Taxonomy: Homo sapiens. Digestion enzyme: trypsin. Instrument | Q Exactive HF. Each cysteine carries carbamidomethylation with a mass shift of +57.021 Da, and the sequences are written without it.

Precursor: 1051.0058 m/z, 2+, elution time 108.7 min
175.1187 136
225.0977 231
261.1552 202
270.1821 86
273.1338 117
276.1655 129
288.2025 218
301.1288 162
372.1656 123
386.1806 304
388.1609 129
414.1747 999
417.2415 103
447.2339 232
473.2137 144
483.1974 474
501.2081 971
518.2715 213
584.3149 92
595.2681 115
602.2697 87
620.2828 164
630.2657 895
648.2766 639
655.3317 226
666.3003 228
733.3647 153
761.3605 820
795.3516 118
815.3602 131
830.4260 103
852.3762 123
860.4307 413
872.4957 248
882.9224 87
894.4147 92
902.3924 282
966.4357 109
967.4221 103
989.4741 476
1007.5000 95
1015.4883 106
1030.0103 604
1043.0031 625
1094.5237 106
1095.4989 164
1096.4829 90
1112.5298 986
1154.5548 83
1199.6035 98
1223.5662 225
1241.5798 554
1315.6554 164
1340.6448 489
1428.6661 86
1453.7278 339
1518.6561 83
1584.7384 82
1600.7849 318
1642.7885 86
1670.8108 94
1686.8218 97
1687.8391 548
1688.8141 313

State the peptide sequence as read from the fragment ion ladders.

For the precursor at m/z 1051.0058 in charge state 2+, the neutral mass is 2099.997 Da.

y-ion series, C-terminus onward, starting at 19.018 (water plus a proton):
y2 261.1552: +242.1374 = maybe E + L/I, or K + N; order not shown
y3 447.2339: +186.0787 = W
y4 518.2715: +71.0376 = A
y5 655.3317: +137.0602 = H
y6 815.3602: +160.0285 = C(+57.02)
y7 902.3924: +87.0322 = S
y8 1015.4883: +113.0959 = L/I
y9 1112.5298: +97.0415 = P
y10 1241.5798: +129.0500 = E
y11 1340.6448: +99.0650 = V
y12 1453.7278: +113.0830 = L/I
y13 1600.7849: +147.0571 = F
From the last y ion to the whole peptide (MH+): 500.22 = a gap (residues unknown)

Stepping through the b ions from the N-terminus, beginning from a proton (1.007):
b ion 414.1747: +413.1674 = a gap (residues unknown)
b ion 501.2081: +87.0334 = S
b ion 648.2766: +147.0685 = F
b ion 761.3605: +113.0839 = L/I
b ion 860.4307: +99.0702 = V
b ion 989.4741: +129.0434 = E
b ion 1199.6035: +210.1294 = maybe L/I + P; order not shown

Sequence with mass gaps: [413.1674]SFLVEPLSCHAW[242.1374]. Read L as L or I.

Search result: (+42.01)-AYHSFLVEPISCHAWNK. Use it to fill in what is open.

(+42.01)-AYH weighs 413.170, for the gap of 413.1674.
NK weighs 242.138, for the gap of 242.1374.
The peptide's calculated mass is 2099.989 Da.

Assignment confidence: 99%
Ions assigned: 414.1747 = b3, 1112.5298 = y9, 501.2081 = b4, 630.2657 = b5-H2O, 761.3605 = b6, 648.2766 = b5, 1241.5798 = y10, 1687.8391 = y14, 1340.6448 = y11, 989.4741 = b8, 483.1974 = b4-H2O, 860.4307 = b7, 1453.7278 = y12, 1600.7849 = y13, 386.1806 = a3, 902.3924 = y7, 447.2339 = y3, 225.0977 = int HS, 666.3003 = int PISCHA, 655.3317 = y5, 1223.5662 = y10-H2O, 518.2715 = y4, 261.1552 = y2, 620.2828 = a5, 1095.4989 = y9-NH3, 301.1288 = int YH, 733.3647 = a6, 473.2137 = a4, 815.3602 = y6, 388.1609 = int YHS, 372.1656 = int HSF, 273.1338 = int YH-CO, 595.2681 = int PISCH, 1094.5237 = y9-H2O, 1015.4883 = y8, 1199.6035 = b10, 1670.8108 = y14-NH3, 1428.6661 = b12-H2O